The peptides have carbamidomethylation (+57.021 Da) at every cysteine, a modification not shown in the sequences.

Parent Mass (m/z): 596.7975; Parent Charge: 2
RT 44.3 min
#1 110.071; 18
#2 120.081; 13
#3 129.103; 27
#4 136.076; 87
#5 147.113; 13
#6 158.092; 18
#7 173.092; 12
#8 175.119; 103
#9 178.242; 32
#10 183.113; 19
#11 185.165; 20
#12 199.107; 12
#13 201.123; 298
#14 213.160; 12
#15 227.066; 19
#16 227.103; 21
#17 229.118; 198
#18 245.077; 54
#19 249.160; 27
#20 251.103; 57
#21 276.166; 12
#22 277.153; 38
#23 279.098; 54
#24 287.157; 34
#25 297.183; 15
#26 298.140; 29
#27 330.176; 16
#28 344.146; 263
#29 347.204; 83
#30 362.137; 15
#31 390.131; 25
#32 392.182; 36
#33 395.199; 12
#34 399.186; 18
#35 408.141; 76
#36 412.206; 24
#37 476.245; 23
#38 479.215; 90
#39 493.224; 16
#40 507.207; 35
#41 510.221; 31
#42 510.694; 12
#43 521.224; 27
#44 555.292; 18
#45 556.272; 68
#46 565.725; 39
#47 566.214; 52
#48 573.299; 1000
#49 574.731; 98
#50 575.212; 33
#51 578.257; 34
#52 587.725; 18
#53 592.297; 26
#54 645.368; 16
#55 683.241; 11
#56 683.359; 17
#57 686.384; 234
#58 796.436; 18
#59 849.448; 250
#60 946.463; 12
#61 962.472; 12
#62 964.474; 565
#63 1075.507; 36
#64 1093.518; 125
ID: VEDYLPEATR - 0.99
PTMs: none; Calculated monoisotopic mass: 1191.5772 Da; Precursor error: +2.7 ppm; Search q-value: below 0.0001; Source protein: Probable glycine dehydrogenase (decarboxylating) subunit 2 (gcvPB, Q2RH49); Residues: 29-38; Protein's organism: Moorella thermoacetica; Neutral mass: 1191.580 Da
Marked peaks: 136.076 -> imm Y, 158.092 -> y_1-NH3+, 173.092 -> AT internal, 175.119 -> y_1+, 199.107 -> PE-CO internal, 201.123 -> a_2+, 227.066 -> ED-H2O internal, 227.103 -> PE internal, 229.118 -> b_2+, 245.077 -> ED internal, 249.160 -> YL-CO internal, 251.103 -> DY-CO internal, 276.166 -> y_2+, 277.153 -> YL internal, 279.098 -> DY internal, 287.157 -> y_5++, 298.140 -> PEA internal, 330.176 -> y_3-NH3+, 344.146 -> b_3+, 347.204 -> y_3+, 390.131 -> EDY-H2O internal, 392.182 -> DYL internal, 399.186 -> PEAT internal, 408.141 -> EDY internal, 476.245 -> y_4+, 479.215 -> a_4+, 507.207 -> b_4+, 521.224 -> EDYL internal, 555.292 -> y_5-H2O+, 556.272 -> y_5-NH3+, 573.299 -> y_5+, 686.384 -> y_6+, 849.448 -> y_7+, 946.463 -> y_8-H2O+, 964.474 -> y_8+, 1075.507 -> y_9-H2O+, 1093.518 -> y_9+

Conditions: organism=Moorella thermoacetica ATCC 39073. Protease: trypsin. Fragmentation was carried out by HCD, with Orbitrap Fusion Lumos as the instrument.